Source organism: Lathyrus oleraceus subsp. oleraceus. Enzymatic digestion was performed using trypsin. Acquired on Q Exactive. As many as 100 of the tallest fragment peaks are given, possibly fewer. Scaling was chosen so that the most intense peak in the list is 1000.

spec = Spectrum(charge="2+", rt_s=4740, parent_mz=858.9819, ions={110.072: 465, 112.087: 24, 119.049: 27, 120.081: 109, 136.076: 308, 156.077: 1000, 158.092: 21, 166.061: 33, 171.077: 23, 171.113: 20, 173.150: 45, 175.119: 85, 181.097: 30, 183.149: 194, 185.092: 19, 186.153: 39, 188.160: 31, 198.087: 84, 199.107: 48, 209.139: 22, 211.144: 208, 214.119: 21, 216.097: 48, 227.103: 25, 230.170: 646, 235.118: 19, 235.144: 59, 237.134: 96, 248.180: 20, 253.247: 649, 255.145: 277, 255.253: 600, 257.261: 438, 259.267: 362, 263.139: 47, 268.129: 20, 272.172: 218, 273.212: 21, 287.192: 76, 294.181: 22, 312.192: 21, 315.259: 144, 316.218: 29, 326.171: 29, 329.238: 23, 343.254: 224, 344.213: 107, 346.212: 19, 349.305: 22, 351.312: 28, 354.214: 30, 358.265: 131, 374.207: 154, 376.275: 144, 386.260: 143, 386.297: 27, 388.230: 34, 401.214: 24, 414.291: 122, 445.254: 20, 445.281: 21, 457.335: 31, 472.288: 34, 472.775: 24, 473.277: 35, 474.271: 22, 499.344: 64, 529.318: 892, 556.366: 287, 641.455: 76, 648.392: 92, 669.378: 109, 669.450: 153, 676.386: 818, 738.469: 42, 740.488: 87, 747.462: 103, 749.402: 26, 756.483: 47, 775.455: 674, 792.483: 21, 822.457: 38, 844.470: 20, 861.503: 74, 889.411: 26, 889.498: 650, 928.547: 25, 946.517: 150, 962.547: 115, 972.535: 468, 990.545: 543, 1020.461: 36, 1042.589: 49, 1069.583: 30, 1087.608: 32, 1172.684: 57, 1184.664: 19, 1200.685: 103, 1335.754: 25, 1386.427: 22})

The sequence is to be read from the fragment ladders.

A precursor at m/z 858.9819 with charge 2+ means a neutral mass of 1715.949 Da.

y series, C-terminal end first, starting from the mass of water plus a proton (19.018):
y1 156.077: +137.059 = H
y2 255.145: +99.068 = V
y3 354.214: +99.069 = V
Delta (MH+ - last y): 1362.74 = a gap, not read here

b series from the N-terminal end, starting value H+ (1.007):
b1 343.254: +342.247 = L/I with the terminal +229.16
b2 414.291: +71.037 = A
b3 529.318: +115.027 = D
b4 676.386: +147.068 = F
b5 775.455: +99.069 = V
b6 889.498: +114.043 = N
b7 990.545: +101.047 = T
b8 1087.608: +97.063 = P
b9 1200.685: +113.077 = L/I

Given the precursor mass, the b ion at 1200.685 and the y ion at 354.214 break bonds that are 163.06 apart: Y

With a calculated mass of 1715.945 Da, (tmt)-LADFVNTPLYVVH is the matched peptide. Note that the steps do not separate L from I.

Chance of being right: 0.99
Assignments:
H immonium 110.072
F immonium 120.081
Y immonium 136.076
y1 156.077
int. TP-CO 171.113
int. TP-H2O 181.097
int. PL-CO 183.149
int. NT-H2O 198.087
int. TP 199.107
int. PL 211.144
int. VN 214.119
int. NT 216.097
whole tag 230.170
int. YV-CO 235.144
y2-H2O 237.134
y2 255.145
int. YV 263.139
int. TPL-H2O 294.181
int. TPL 312.192
a1 315.259
b1 343.254
y3 354.214
int. PLY 374.207
a2 386.297
b2 414.291
int. PLYV 473.277
b3 529.318
a4 648.392
b4 676.386
a5 747.462
b5 775.455
a6 861.503
b6 889.498
a7 962.547
b7-H2O 972.535
b7 990.545
b8-H2O 1069.583
b8 1087.608
a9 1172.684
b9 1200.685